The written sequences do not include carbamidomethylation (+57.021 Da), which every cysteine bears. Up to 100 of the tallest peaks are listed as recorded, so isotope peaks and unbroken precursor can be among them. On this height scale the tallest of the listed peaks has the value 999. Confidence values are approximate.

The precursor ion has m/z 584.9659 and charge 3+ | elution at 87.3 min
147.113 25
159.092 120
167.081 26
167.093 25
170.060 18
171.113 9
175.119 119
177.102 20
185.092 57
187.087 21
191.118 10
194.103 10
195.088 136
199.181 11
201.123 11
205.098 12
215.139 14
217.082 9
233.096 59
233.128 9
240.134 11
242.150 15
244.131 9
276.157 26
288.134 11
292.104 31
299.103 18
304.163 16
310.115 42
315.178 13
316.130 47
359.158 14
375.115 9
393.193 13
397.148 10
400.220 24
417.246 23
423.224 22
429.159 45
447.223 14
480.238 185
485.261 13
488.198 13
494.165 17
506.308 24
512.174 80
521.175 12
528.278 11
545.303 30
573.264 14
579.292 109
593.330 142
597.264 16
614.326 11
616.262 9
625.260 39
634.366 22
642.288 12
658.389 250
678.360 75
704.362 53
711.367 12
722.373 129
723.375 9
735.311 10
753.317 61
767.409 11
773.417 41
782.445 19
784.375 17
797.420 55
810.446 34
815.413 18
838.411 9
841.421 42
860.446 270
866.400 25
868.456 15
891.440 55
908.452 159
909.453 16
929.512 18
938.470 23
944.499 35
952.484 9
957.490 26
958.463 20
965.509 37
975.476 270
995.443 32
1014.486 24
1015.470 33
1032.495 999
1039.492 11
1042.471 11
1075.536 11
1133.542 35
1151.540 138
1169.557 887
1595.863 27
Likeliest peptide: LGVELTDSPYVVSSMR
Confidence in the match: 90%
Chemical formula: C76H125N19O26S
Theoretical neutral mass: 1751.8764 Da
Explained intensity: 7%
Backbone bonds with an ion: 7 of 15
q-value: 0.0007
Observed mass: 1751.876 Da
Order taken from the database: L1-G2, V3-S8, V12-S13, S14-M15
Peak annotations: 171.113 [b2]; 175.119 [y1]; 393.193 [y3]; 579.292 [y5]; 678.360 [y6]; 815.413 [b8]; 841.421 [y7]; 938.470 [y8]; 1075.536 [b10]

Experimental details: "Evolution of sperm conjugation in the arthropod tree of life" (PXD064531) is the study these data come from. Experimental condition: organism: Cuerna striata; material: spermatostyles (pooled from several males); extract: SDS-PAGE gel slice, in-gel tryptic digest; fraction: gel slice 3. The proteins were cleaved with trypsin. The instrument was Orbitrap Fusion Lumos.